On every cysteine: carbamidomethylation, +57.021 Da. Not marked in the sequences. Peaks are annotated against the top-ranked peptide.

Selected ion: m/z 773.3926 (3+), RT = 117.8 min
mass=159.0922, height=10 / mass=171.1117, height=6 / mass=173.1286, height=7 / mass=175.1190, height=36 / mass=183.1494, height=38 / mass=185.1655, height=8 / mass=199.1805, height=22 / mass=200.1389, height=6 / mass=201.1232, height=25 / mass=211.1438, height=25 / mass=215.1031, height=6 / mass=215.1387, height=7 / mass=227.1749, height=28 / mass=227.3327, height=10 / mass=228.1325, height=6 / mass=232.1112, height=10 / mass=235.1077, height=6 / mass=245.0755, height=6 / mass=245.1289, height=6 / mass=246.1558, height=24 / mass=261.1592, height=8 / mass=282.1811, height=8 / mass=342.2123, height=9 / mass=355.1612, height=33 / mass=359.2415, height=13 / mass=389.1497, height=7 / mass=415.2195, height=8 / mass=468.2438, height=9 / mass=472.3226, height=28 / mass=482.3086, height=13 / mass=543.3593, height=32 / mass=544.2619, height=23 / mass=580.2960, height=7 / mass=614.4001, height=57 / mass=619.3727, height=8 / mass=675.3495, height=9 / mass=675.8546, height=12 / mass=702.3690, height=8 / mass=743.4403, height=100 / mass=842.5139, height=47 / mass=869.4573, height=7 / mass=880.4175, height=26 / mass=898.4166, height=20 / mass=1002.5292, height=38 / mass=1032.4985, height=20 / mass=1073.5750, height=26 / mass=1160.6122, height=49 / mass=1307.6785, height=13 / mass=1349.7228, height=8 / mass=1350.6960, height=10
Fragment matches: 175.1190 y1, 246.1558 y2, 359.2415 y3, 472.3226 y4, 543.3593 y5, 614.4001 y6, 743.4403 y7, 842.5139 y8, 1002.5292 y9, 1073.5750 y10, 1160.6122 y11, 1307.6785 y12, 201.1232 b2, 415.2195 b4, 544.2619 b5, 898.4166 b8, 342.2123 y3-NH3, 702.3690 y13-NH3²⁺, 282.1811 b3-H2O, 173.1286 a2, 199.1805 internal LL-CO, 215.1031 internal VD, 227.1749 internal LL, 235.1077 internal FS, 245.0755 internal DE, 261.1592 internal LF, 355.1612 internal PEQ, 389.1497 internal CVE, 468.2438 internal PEQL
Matches:
1. LSVDEPEQLFSACVEAALLAR - almost certain, 99%
Modified residues: only the fixed ones; Mass error: -2.8 ppm; Cleavages seen: 16 of 20; Protein: D-alanyl-D-alanine carboxypeptidase/D-alanyl-D-alanine-endopeptidase (MXAN_3130, Q1D7P0); Protein's organism: Myxococcus xanthus; Measured neutral mass: 2317.156 Da; Stretches of unproven order: L1-S2, V3-D4, P6-Q8

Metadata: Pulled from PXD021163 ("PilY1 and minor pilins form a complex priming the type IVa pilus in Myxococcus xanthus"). This one is from Myxococcus xanthus DK 1622. Sample details: strain: DK1622 derivative. Protease used: trypsin. Mass spectrometer used: Q Exactive.